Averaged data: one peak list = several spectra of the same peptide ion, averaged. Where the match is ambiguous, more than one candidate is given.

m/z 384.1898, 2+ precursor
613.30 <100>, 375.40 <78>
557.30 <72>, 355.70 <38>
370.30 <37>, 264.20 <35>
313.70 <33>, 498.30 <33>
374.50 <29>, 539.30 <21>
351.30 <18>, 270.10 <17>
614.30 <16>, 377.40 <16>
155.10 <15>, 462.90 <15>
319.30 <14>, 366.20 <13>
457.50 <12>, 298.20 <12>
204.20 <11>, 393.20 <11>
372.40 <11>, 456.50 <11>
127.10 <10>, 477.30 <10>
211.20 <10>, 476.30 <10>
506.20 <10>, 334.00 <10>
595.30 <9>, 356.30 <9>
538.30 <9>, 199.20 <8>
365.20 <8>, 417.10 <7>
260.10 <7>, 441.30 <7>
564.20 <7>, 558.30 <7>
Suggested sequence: GPDFFGK (confidence 99%)
PTMs: none; Formula: C37H50N8O10; Calculated mass: 766.3650 Da; Source protein: Asparagine synthetase domain-containing protein C4F6.11c (SPBC4F6.11c, O74397); Residues: 32-38; Protein's organism: Schizosaccharomyces pombe; Order taken from the database: G6-K7
Fragment ions: 204.20 is y2; 351.30 is y3; 498.30 is y4; 613.30 is y5; 355.70 is y6++; 155.10 is b2; 270.10 is b3; 417.10 is b4; 564.20 is b5; 595.30 is y5-H2O; 127.10 is a2; 375.40 is prec-H2O++; 614.30 is y5 isotope

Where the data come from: Sample: Schizosaccharomyces pombe. Fragmentation by CID. Fragment m/z values are accurate only to about 0.5.